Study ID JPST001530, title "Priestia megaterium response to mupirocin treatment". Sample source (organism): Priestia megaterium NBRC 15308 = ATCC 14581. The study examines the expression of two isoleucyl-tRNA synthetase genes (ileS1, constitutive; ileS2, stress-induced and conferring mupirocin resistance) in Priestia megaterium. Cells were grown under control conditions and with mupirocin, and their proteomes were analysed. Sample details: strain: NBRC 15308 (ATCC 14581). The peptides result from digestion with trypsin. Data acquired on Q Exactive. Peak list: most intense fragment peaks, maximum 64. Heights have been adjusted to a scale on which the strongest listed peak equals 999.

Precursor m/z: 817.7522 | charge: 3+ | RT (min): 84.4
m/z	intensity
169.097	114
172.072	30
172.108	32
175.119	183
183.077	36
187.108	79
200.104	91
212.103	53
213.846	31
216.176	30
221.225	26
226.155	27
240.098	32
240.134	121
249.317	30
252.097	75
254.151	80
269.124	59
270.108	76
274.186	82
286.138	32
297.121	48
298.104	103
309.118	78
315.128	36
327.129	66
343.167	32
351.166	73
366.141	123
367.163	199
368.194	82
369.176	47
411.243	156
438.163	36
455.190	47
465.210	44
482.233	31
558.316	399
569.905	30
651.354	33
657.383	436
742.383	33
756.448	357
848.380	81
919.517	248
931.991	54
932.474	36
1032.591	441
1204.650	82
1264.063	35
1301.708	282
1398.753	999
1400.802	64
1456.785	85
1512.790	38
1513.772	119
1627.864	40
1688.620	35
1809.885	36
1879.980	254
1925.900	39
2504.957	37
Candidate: VSAQGEPGVNGGPPGDLYVVFHVR
P(correct): 0.99
Other contenders: none
Modified residues: none
Formula: C110H167N31O33
Calculated mass: 2450.2343 Da
Explained intensity: 76%
Protein match: Chaperone protein DnaJ (dnaJ, A0A0B6AMM7)
Position in protein: 233-256
Measured neutral mass: 2450.235 Da
Peaks accounted for: {"175.119": "y1 +R", "274.186": "y2 +V", "411.243": "y3 +H", "558.316": "y4 +F", "657.383": "y5 +V", "756.448": "y6 +V", "919.517": "y7 +Y", "1032.591": "y8 +L", "1204.650": "y10 +GD", "1301.708": "y11 +P", "651.354": "y11^2+", "1398.753": "y12 +P", "1512.790": "y14 +GG", "1879.980": "y18", "187.108": "b2 +VS", "931.991": "y18-17^2+", "169.097": "b2-18", "240.134": "b3-18", "368.194": "b4-18", "369.176": "b4-17", "172.072": "int NG", "172.108": "int AQ-28", "200.104": "int AQ", "212.103": "int GGP", "254.151": "int PGV", "270.108": "int PGD", "286.138": "int GDL", "297.121": "int QGE-18", "315.128": "int QGE", "367.163": "int PPGD", "482.233": "int PGVNGG"}